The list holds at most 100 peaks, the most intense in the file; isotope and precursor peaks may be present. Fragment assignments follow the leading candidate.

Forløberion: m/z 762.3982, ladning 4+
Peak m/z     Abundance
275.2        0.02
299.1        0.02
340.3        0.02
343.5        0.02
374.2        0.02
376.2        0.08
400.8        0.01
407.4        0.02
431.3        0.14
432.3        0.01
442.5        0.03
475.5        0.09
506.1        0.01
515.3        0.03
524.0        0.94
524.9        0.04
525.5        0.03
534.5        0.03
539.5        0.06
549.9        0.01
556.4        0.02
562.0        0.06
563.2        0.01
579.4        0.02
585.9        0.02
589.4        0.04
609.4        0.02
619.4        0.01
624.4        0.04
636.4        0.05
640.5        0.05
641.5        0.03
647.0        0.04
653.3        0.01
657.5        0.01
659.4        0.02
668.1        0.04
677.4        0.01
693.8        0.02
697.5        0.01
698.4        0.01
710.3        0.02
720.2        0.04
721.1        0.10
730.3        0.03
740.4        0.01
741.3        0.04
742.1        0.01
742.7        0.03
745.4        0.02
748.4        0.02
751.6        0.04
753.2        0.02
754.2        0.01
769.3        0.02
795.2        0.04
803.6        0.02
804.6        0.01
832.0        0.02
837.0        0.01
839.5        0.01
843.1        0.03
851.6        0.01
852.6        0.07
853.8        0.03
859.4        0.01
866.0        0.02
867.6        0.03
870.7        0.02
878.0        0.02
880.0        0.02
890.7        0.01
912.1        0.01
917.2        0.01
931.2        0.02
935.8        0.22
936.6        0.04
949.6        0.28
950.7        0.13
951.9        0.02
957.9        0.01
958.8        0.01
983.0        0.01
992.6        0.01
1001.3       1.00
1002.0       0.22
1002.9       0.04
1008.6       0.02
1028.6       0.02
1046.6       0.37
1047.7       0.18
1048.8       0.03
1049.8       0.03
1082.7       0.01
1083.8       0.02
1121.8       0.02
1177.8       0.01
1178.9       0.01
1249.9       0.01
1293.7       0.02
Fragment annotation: 376.2 y1 +K(tmt), 640.5 y3 +TY, 852.6 y5 +PD, 949.6 y6 +P, 475.5 y6++, 1046.6 y7 +P, 524.0 y7++, 589.4 y8++ +M, 442.5 b6++, 534.5 b8++ +PS, 935.8 b15++, 1001.3 b16++ +M, 1028.6 y7-H2O, 950.7 y6 isotope, 1047.7 y7 isotope
Best hit: (tmt)-VRAEPTPSPQFPFADMPPPDTYK(tmt) - 0.99
Modified residues: a TMT 6/10/11-plex tag on the N-terminus and a TMT 6/10/11-plex tag on K23
Calculated monoisotopic mass: 3045.5676 Da
Mass error: -1.3 ppm
Cleavages seen: 8 of 22
Source protein: Titin (Ttn, A2ASS6)
Precursor neutral mass: 3045.564 Da
Residues whose order the peaks leave open: V1-T6, P7-S8, P9-D15, P19-D20, T21-Y22

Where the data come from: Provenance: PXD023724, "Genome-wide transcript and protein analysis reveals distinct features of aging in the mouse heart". The origin of the sample is Mus musculus. Conditions of this sample: strain: Diversity Outbred; material: heart; mixed in run: 10 mice of ages 6, 12 and 18 months, both sexes. The digestion used trypsin. Recorded with CID fragmentation (instrument: Orbitrap Fusion). MS2 resolution: low (0.5 m/z tolerance).